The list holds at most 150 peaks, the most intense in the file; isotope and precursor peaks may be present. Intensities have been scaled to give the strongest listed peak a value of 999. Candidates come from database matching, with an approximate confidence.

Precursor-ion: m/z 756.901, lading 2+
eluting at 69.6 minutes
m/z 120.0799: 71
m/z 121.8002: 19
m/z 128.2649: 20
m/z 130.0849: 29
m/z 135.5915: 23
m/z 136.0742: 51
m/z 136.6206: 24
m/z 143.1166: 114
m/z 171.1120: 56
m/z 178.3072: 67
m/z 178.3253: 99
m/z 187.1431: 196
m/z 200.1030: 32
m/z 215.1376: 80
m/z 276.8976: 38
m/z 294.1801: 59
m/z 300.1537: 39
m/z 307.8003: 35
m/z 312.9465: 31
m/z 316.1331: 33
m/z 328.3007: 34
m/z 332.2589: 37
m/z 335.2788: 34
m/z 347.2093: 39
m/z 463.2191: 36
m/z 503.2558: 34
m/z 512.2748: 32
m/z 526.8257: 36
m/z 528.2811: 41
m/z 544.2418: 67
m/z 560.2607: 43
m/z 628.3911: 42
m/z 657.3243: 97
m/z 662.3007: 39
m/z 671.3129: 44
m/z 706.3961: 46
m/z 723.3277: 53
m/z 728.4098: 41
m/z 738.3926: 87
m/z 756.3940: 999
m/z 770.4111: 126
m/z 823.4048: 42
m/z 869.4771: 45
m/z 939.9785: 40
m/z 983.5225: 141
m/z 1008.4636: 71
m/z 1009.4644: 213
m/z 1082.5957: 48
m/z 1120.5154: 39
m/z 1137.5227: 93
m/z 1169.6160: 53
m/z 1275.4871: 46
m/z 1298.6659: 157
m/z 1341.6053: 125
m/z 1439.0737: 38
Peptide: TIESVNVIISM[+15.9949]YK
Est. probability: 0.99
Modifications: oxidation on M11
Formula: C67H113N15O22S
Calculated monoisotopic mass: 1511.7905 Da
Cleavages seen: 8 of 12
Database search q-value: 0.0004
Observed mass: 1511.787 Da
Stretches of unproven order: T1-I2, S10-K13
What each peak is:
| m/z | ion |
|---|---|
| 130.08 | y1-NH3 |
| 136.07 | imm(Y) |
| 187.14 | a2 |
| 215.14 | b2 |
| 512.27 | b5-H2O |
| 544.24 | y4 |
| 657.32 | y5 |
| 770.41 | y6 |
| 869.48 | y7 |
| 983.52 | y8 |
| 1082.60 | y9 |
| 1169.62 | y10 |
| 1298.67 | y11 |

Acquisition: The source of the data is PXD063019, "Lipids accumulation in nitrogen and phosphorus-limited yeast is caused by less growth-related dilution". Species in the dataset: Yarrowia lipolytica and Rhodotorula toruloides. Experimental condition: strain: IFO0880; material: cells; method: label-free data-dependent acquisition, Orbitrap Fusion Lumos. Enzyme used for proteolysis: trypsin. Method used for fragmentation: HCD.